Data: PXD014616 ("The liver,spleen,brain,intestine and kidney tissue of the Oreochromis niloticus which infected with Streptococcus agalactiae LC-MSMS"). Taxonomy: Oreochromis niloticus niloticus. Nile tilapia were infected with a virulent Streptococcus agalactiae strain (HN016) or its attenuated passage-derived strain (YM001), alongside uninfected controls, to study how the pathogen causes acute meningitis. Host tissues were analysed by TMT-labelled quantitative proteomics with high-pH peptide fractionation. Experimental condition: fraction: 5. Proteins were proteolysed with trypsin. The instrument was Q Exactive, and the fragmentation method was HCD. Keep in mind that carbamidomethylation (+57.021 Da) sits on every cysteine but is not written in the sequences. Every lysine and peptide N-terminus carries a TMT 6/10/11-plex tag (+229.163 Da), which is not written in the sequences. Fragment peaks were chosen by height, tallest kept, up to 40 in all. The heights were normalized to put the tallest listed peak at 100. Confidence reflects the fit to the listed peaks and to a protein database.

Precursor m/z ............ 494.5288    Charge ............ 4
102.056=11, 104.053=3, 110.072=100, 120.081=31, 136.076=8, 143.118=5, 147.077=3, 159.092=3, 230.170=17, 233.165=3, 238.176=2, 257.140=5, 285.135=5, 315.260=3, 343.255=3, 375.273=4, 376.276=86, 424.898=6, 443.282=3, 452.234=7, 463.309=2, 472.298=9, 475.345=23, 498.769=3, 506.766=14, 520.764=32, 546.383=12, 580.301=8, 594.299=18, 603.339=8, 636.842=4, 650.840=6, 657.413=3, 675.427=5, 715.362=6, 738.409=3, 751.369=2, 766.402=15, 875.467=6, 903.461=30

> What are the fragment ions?
376.276 is y1 | 475.345 is y2 | 238.176 is y2²⁺ | 546.383 is y3 | 675.427 is y4 | 343.255 is b1 | 472.298 is b2 | 603.339 is b3 | 766.402 is b4 | 903.461 is b5 | 452.234 is b5²⁺ | 520.764 is b6²⁺ | 594.299 is b7²⁺ | 650.840 is b8²⁺ | 715.362 is b9²⁺ | 657.413 is y4-H2O | 315.260 is a1 | 738.409 is a4 | 875.467 is a5 | 257.140 is HF-CO internal | 285.135 is HF internal | 102.056 is E immonium | 104.053 is M immonium | 110.072 is H immonium | 120.081 is F immonium | 136.076 is Y immonium | 230.170 is tag ion

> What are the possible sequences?
IEMYHHFIEAVK 99%

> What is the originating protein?
Glutathione hydrolase (ggt5b, I3K8I4), residues 313 to 324.